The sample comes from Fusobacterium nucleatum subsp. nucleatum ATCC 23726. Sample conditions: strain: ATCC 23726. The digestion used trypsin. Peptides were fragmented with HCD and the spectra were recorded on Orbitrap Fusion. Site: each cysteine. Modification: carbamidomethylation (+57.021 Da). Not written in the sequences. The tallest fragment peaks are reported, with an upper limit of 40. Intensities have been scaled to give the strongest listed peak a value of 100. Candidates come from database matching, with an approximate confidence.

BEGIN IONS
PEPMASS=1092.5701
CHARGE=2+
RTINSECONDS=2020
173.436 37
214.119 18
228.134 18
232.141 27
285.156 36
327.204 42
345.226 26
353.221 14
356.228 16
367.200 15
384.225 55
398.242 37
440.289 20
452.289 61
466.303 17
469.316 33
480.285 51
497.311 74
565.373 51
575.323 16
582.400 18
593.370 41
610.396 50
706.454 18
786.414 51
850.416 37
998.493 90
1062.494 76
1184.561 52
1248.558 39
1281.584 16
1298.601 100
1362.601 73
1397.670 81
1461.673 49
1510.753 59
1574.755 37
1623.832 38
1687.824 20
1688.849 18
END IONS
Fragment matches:
232.141	y2 +GR
345.226	y3 +I
575.323	y5 +TE
850.416	y7 +QM[+15.9949]
1062.494	y9 +PD
1248.558	y11 +GE
1362.601	y12 +N
1461.673	y13 +V
1574.755	y14 +L
398.242	b4
497.311	b5 +V
610.396	b6 +L
786.414	y7-CH4SO
998.493	y9-CH4SO
1184.561	y11-CH4SO
1298.601	y12-CH4SO
1397.670	y13-CH4SO
1510.753	y14-CH4SO
1623.832	y15-CH4SO
480.285	b5-NH3
593.370	b6-NH3
706.454	b7-NH3
469.316	a5
582.400	a6
214.119	NV internal
228.134	LN internal
285.156	GLN internal
327.204	LNV internal
384.225	GLNV internal
440.289	LNVL internal
Match: LGLNVLLVNGEPDQM[+15.9949]TEIGR
Match probability: 99%
Modifications: oxidation on M15
Formula: C93H158N26O32S
Calculated monoisotopic mass: 2183.1256 Da
Neutral mass: 2183.126 Da
Residues whose order the peaks leave open: L1-N4, G10-E11, P12-D13, Q14-M15, T16-E17, G19-R20